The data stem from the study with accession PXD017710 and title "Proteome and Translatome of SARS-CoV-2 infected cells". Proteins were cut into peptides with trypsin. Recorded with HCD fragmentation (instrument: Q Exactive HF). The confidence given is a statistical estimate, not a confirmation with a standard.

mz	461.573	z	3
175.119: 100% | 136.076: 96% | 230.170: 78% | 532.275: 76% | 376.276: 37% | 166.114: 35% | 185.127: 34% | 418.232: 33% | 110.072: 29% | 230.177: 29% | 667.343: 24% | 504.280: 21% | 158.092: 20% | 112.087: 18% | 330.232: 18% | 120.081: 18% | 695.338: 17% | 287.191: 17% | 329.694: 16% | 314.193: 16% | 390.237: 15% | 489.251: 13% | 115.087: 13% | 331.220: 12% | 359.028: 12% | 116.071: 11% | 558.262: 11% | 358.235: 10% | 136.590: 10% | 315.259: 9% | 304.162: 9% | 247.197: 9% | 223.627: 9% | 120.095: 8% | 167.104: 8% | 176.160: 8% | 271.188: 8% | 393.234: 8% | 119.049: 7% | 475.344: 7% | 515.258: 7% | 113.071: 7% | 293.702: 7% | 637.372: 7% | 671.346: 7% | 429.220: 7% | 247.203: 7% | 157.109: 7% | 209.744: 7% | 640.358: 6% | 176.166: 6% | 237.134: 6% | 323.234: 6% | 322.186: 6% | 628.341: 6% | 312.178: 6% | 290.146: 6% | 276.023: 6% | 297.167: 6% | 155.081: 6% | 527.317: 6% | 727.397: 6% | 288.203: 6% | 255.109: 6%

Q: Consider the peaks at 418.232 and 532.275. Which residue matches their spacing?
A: That is a gap of 114.043, so it matches asparagine (N) (residue mass 114.043).

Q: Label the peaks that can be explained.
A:
175.119  y1+
331.220  y2+
166.114  y2++
223.627  y3++
287.191  b1+
418.232  b2+
532.275  b3+
695.338  b4+
157.109  y1-H2O+
158.092  y1-NH3+
314.193  y2-NH3+
429.220  y3-NH3+
558.262  y4-NH3+
671.346  y5-NH3+
390.237  a2+
504.280  a3+
667.343  a4+
112.087  R-NH3 immonium
136.076  Y immonium
230.170  whole tag

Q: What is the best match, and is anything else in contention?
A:
  (tmt)-GMNYLEDRR (confident)

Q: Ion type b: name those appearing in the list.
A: b1, b2, b3 and b4.

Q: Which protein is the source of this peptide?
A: Epidermal growth factor receptor (EGFR, P00533), residues 824 to 832.

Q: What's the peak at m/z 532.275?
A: The ion at m/z 532.275 is b3+, corresponding to the first 3 residues (GMN), charge 1+.